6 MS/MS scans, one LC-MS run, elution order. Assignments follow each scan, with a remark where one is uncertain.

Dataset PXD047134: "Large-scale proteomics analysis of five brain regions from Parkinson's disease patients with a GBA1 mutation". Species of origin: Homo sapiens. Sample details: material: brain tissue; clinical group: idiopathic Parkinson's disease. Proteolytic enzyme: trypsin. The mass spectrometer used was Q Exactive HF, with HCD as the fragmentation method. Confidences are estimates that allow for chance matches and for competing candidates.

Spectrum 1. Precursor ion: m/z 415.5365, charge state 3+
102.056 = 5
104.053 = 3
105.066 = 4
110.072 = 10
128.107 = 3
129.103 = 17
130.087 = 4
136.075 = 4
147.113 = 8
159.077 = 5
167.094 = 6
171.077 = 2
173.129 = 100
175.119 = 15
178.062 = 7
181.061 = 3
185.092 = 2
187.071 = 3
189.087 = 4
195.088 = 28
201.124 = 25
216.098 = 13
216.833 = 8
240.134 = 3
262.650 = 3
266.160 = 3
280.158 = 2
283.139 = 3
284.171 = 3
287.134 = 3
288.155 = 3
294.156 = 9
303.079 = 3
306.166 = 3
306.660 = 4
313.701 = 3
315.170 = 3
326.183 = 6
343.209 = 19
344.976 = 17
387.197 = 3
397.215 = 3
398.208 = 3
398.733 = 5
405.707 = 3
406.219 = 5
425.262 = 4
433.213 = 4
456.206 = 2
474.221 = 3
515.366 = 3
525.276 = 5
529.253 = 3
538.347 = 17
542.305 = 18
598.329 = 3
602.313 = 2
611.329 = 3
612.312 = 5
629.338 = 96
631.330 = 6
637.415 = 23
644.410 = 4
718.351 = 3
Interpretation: SEKELENMHK (90%)
Identified fragments:
102.056 = 5 immonium E
104.053 = 3 immonium M
105.066 = 4 ?
110.072 = 10 immonium H
128.107 = 3 ?
129.103 = 17 y1-H2O
130.087 = 4 y1-NH3
136.075 = 4 ?
147.113 = 8 y1
159.077 = 5 ?
167.094 = 6 ?
171.077 = 2 ?
173.129 = 100 ?
175.119 = 15 ?
178.062 = 7 ?
181.061 = 3 ?
185.092 = 2 ?
187.071 = 3 ?
189.087 = 4 a2
195.088 = 28 ?
201.124 = 25 ?
216.098 = 13 ?
216.833 = 8 ?
240.134 = 3 ?
262.650 = 3 ?
266.160 = 3 y2-H2O
280.158 = 2 ?
283.139 = 3 ?
284.171 = 3 y2
287.134 = 3 ?
288.155 = 3 ?
294.156 = 9 b5++
303.079 = 3 ?
306.166 = 3 ?
306.660 = 4 ?
313.701 = 3 ?
315.170 = 3 ?
326.183 = 6 ?
343.209 = 19 ?
344.976 = 17 ?
387.197 = 3 ?
397.215 = 3 ?
398.208 = 3 ?
398.733 = 5 ?
405.707 = 3 ?
406.219 = 5 ?
425.262 = 4 ?
433.213 = 4 ?
456.206 = 2 b4-H2O
474.221 = 3 b4
515.366 = 3 ?
525.276 = 5 ?
529.253 = 3 y4
538.347 = 17 ?
542.305 = 18 ?
598.329 = 3 ?
602.313 = 2 ?
611.329 = 3 ?
612.312 = 5 ?
629.338 = 96 ?
631.330 = 6 ?
637.415 = 23 ?
644.410 = 4 ?
718.351 = 3 ?

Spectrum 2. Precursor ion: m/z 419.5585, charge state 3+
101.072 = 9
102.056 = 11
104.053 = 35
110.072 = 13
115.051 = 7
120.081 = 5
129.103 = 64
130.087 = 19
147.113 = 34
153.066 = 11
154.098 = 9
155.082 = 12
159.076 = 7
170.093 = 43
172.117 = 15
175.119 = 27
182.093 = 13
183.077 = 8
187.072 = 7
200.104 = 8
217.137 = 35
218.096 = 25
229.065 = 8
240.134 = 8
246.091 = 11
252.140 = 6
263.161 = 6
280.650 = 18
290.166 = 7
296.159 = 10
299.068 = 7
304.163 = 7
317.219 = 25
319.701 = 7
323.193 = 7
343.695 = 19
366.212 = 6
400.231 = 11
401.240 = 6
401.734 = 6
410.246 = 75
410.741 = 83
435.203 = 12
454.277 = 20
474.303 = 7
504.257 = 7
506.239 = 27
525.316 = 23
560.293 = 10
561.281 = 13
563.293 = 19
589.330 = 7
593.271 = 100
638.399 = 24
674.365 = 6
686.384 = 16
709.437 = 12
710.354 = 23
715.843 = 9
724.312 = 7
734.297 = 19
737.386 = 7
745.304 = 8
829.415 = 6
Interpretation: VNTLEEGKGGPR (55%) or none of these (45%)
Identified fragments:
101.072 = 9 ?
102.056 = 11 immonium E
104.053 = 35 ?
110.072 = 13 ?
115.051 = 7 ?
120.081 = 5 ?
129.103 = 64 ?
130.087 = 19 ?
147.113 = 34 ?
153.066 = 11 ?
154.098 = 9 ?
155.082 = 12 ?
159.076 = 7 ?
170.093 = 43 ?
172.117 = 15 ?
175.119 = 27 y1
182.093 = 13 ?
183.077 = 8 ?
187.072 = 7 ?
200.104 = 8 ?
217.137 = 35 ?
218.096 = 25 ?
229.065 = 8 ?
240.134 = 8 ?
246.091 = 11 ?
252.140 = 6 ?
263.161 = 6 ?
280.650 = 18 ?
290.166 = 7 ?
296.159 = 10 ?
299.068 = 7 ?
304.163 = 7 ?
317.219 = 25 ?
319.701 = 7 ?
323.193 = 7 ?
343.695 = 19 ?
366.212 = 6 ?
400.231 = 11 ?
401.240 = 6 ?
401.734 = 6 ?
410.246 = 75 b4-H2O
410.741 = 83 ?
435.203 = 12 ?
454.277 = 20 ?
474.303 = 7 ?
504.257 = 7 ?
506.239 = 27 ?
525.316 = 23 ?
560.293 = 10 ?
561.281 = 13 ?
563.293 = 19 ?
589.330 = 7 ?
593.271 = 100 ?
638.399 = 24 ?
674.365 = 6 ?
686.384 = 16 ?
709.437 = 12 ?
710.354 = 23 ?
715.843 = 9 ?
724.312 = 7 ?
734.297 = 19 ?
737.386 = 7 ?
745.304 = 8 ?
829.415 = 6 y8
Likely also present: NMSAMER/2 at m/z 419.68, with b2 246.09, y2 304.16, y3 435.20, y4 506.24, y5 593.27, y6 724.31

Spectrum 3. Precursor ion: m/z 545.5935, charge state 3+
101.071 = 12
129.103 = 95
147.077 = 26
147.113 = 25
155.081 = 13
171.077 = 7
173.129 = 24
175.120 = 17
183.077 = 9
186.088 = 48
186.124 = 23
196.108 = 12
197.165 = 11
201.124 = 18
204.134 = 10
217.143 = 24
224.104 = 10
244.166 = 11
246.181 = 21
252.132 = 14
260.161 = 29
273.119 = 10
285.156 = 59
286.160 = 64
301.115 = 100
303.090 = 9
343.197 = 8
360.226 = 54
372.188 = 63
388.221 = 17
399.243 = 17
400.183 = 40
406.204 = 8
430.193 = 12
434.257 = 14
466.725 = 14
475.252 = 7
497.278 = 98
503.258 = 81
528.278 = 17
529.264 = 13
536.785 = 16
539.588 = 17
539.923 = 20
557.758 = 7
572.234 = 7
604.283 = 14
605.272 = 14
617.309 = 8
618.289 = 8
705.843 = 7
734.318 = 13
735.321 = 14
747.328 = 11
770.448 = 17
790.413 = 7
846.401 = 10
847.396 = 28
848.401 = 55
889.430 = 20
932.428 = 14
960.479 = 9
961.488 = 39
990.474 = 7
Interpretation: QADSTSIGKEDPGSSR (90%)
Identified fragments:
101.071 = 12 a1
129.103 = 95 ?
147.077 = 26 ?
147.113 = 25 ?
155.081 = 13 ?
171.077 = 7 ?
173.129 = 24 ?
175.120 = 17 y1
183.077 = 9 b2-NH3
186.088 = 48 ?
186.124 = 23 ?
196.108 = 12 ?
197.165 = 11 ?
201.124 = 18 ?
204.134 = 10 ?
217.143 = 24 ?
224.104 = 10 ?
244.166 = 11 ?
246.181 = 21 ?
252.132 = 14 y5++
260.161 = 29 ?
273.119 = 10 ?
285.156 = 59 ?
286.160 = 64 ?
301.115 = 100 ?
303.090 = 9 ?
343.197 = 8 ?
360.226 = 54 ?
372.188 = 63 ?
388.221 = 17 ?
399.243 = 17 ?
400.183 = 40 ?
406.204 = 8 y4
430.193 = 12 ?
434.257 = 14 ?
466.725 = 14 y9++
475.252 = 7 ?
497.278 = 98 ?
503.258 = 81 y5
528.278 = 17 ?
529.264 = 13 ?
536.785 = 16 ?
539.588 = 17 prec-H2O+++
539.923 = 20 prec-NH3+++
557.758 = 7 b11-H2O++
572.234 = 7 b6-H2O
604.283 = 14 ?
605.272 = 14 ?
617.309 = 8 y12++
618.289 = 8 y6
705.843 = 7 ?
734.318 = 13 ?
735.321 = 14 ?
747.328 = 11 y7
770.448 = 17 ?
790.413 = 7 ?
846.401 = 10 ?
847.396 = 28 ?
848.401 = 55 ?
889.430 = 20 ?
932.428 = 14 ?
960.479 = 9 ?
961.488 = 39 ?
990.474 = 7 ?

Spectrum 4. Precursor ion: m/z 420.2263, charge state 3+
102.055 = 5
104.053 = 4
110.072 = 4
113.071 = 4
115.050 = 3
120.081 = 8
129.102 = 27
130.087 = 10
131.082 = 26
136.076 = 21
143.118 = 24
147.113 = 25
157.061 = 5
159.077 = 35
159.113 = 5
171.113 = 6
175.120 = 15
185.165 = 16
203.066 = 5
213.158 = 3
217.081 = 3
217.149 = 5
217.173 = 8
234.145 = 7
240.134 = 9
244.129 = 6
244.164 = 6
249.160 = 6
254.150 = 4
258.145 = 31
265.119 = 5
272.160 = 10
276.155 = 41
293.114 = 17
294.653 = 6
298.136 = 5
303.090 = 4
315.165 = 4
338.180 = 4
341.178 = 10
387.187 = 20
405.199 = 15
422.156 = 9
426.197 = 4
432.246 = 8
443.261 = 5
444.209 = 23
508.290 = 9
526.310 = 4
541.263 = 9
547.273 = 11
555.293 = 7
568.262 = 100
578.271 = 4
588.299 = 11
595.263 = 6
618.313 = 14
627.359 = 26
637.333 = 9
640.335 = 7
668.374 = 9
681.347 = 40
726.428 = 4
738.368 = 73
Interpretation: KSVQIDPSEQK (85%) or none of these (15%)
Identified fragments:
102.055 = 5 immonium E
104.053 = 4 ?
110.072 = 4 ?
113.071 = 4 ?
115.050 = 3 ?
120.081 = 8 ?
129.102 = 27 y1-H2O
130.087 = 10 y1-NH3
131.082 = 26 ?
136.076 = 21 ?
143.118 = 24 ?
147.113 = 25 y1
157.061 = 5 ?
159.077 = 35 ?
159.113 = 5 ?
171.113 = 6 ?
175.120 = 15 ?
185.165 = 16 ?
203.066 = 5 ?
213.158 = 3 ?
217.081 = 3 ?
217.149 = 5 ?
217.173 = 8 ?
234.145 = 7 ?
240.134 = 9 ?
244.129 = 6 ?
244.164 = 6 ?
249.160 = 6 ?
254.150 = 4 ?
258.145 = 31 y2-NH3
265.119 = 5 ?
272.160 = 10 ?
276.155 = 41 ?
293.114 = 17 ?
294.653 = 6 y5++
298.136 = 5 ?
303.090 = 4 ?
315.165 = 4 ?
338.180 = 4 ?
341.178 = 10 ?
387.187 = 20 y3-NH3
405.199 = 15 ?
422.156 = 9 ?
426.197 = 4 ?
432.246 = 8 ?
443.261 = 5 b4
444.209 = 23 ?
508.290 = 9 ?
526.310 = 4 ?
541.263 = 9 ?
547.273 = 11 ?
555.293 = 7 ?
568.262 = 100 ?
578.271 = 4 ?
588.299 = 11 y5
595.263 = 6 ?
618.313 = 14 ?
627.359 = 26 ?
637.333 = 9 ?
640.335 = 7 ?
668.374 = 9 ?
681.347 = 40 ?
726.428 = 4 ?
738.368 = 73 ?
Likely also present: TGIYEEK/2 at m/z 420.21, with b2 159.08, b3 272.16, y2 276.16, y3 405.20, y4 568.26, y5 681.35, y6 738.37

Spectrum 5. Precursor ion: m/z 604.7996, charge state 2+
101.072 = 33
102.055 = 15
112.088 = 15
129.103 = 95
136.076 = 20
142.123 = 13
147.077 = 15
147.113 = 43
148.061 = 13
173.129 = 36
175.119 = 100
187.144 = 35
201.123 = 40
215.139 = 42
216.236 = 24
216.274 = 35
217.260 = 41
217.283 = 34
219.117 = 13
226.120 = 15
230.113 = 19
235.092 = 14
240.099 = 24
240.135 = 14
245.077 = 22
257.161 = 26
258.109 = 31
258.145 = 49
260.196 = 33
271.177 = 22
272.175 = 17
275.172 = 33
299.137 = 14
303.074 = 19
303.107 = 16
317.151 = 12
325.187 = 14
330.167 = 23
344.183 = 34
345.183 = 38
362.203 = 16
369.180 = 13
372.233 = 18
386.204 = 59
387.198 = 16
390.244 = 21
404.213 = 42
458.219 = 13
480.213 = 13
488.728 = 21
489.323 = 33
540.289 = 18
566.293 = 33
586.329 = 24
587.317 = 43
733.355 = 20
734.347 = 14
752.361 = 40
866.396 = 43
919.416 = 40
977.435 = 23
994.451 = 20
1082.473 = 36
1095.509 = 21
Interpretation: ITQNGEGFNTK (99%)
Identified fragments:
101.072 = 33 immonium Q
102.055 = 15 immonium E
112.088 = 15 ?
129.103 = 95 y1-H2O
136.076 = 20 ?
142.123 = 13 ?
147.077 = 15 ?
147.113 = 43 y1
148.061 = 13 ?
173.129 = 36 ?
175.119 = 100 ?
187.144 = 35 a2
201.123 = 40 ?
215.139 = 42 b2
216.236 = 24 ?
216.274 = 35 ?
217.260 = 41 ?
217.283 = 34 ?
219.117 = 13 ?
226.120 = 15 ?
230.113 = 19 ?
235.092 = 14 ?
240.099 = 24 ?
240.135 = 14 ?
245.077 = 22 ?
257.161 = 26 ?
258.109 = 31 ?
258.145 = 49 ?
260.196 = 33 ?
271.177 = 22 ?
272.175 = 17 ?
275.172 = 33 ?
299.137 = 14 ?
303.074 = 19 ?
303.107 = 16 ?
317.151 = 12 ?
325.187 = 14 b3-H2O
330.167 = 23 ?
344.183 = 34 ?
345.183 = 38 ?
362.203 = 16 y3
369.180 = 13 ?
372.233 = 18 ?
386.204 = 59 ?
387.198 = 16 ?
390.244 = 21 ?
404.213 = 42 ?
458.219 = 13 ?
480.213 = 13 ?
488.728 = 21 y9-H2O++
489.323 = 33 ?
540.289 = 18 ?
566.293 = 33 y5
586.329 = 24 ?
587.317 = 43 ?
733.355 = 20 ?
734.347 = 14 y7-H2O
752.361 = 40 y7
866.396 = 43 y8
919.416 = 40 ?
977.435 = 23 y9-NH3
994.451 = 20 y9
1082.473 = 36 ?
1095.509 = 21 y10

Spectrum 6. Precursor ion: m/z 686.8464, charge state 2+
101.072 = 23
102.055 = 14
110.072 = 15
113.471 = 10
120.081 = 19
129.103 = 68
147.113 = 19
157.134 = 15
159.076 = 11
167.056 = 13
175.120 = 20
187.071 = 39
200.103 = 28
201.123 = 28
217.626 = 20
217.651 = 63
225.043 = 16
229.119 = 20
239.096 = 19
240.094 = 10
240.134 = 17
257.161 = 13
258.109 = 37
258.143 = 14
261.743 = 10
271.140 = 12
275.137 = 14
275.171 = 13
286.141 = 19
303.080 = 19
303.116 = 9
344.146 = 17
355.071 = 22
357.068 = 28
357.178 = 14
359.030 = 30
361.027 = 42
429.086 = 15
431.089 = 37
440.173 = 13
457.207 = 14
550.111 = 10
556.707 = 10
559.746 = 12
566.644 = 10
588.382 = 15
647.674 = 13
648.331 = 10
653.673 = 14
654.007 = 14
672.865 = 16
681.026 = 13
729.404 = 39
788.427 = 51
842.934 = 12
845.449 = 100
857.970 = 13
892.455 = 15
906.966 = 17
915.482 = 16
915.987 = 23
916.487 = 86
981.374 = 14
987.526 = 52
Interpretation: GEAQAAGPSGVSVSR (99%)
Identified fragments:
101.072 = 23 immonium Q
102.055 = 14 immonium E
110.072 = 15 ?
113.471 = 10 ?
120.081 = 19 ?
129.103 = 68 ?
147.113 = 19 ?
157.134 = 15 ?
159.076 = 11 a2
167.056 = 13 ?
175.120 = 20 y1
187.071 = 39 b2
200.103 = 28 int AAG
201.123 = 28 ?
217.626 = 20 ?
217.651 = 63 ?
225.043 = 16 ?
229.119 = 20 ?
239.096 = 19 ?
240.094 = 10 ?
240.134 = 17 ?
257.161 = 13 ?
258.109 = 37 b3
258.143 = 14 ?
261.743 = 10 ?
271.140 = 12 int AQA
275.137 = 14 ?
275.171 = 13 ?
286.141 = 19 ?
303.080 = 19 ?
303.116 = 9 ?
344.146 = 17 ?
355.071 = 22 ?
357.068 = 28 ?
357.178 = 14 ?
359.030 = 30 ?
361.027 = 42 ?
429.086 = 15 ?
431.089 = 37 ?
440.173 = 13 b5-NH3
457.207 = 14 b5
550.111 = 10 ?
556.707 = 10 ?
559.746 = 12 ?
566.644 = 10 ?
588.382 = 15 ?
647.674 = 13 ?
648.331 = 10 ?
653.673 = 14 ?
654.007 = 14 ?
672.865 = 16 ?
681.026 = 13 ?
729.404 = 39 ?
788.427 = 51 y8
842.934 = 12 ?
845.449 = 100 y9
857.970 = 13 ?
892.455 = 15 ?
906.966 = 17 ?
915.482 = 16 ?
915.987 = 23 ?
916.487 = 86 y10
981.374 = 14 ?
987.526 = 52 y11